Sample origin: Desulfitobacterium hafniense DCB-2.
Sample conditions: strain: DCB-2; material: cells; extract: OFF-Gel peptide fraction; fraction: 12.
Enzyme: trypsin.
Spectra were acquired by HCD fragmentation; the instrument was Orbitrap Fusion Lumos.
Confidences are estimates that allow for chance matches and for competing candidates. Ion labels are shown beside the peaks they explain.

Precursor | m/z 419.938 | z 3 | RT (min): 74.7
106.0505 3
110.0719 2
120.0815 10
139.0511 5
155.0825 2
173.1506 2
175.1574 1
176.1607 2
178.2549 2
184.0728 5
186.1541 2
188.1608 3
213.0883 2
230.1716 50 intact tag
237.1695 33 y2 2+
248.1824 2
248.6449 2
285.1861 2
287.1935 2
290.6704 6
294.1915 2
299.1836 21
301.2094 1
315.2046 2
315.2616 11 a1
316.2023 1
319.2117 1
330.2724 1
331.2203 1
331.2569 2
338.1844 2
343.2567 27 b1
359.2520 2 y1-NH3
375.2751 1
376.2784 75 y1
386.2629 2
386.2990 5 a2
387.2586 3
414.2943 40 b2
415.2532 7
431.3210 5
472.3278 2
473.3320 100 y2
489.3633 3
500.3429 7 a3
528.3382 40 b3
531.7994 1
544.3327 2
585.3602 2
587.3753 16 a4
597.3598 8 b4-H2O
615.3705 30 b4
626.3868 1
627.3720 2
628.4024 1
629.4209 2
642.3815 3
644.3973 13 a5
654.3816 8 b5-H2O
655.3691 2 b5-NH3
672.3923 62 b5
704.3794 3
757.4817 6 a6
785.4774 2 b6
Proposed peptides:
1. (+229.16)-LANSGLPK(+229.16), 0.99
Formula: C51[13C]8H102N12[15N]2O15
Theoretical neutral mass: 1256.7858 Da
Precursor neutral mass: 1256.792 Da
Order not fixed by the main ion series: none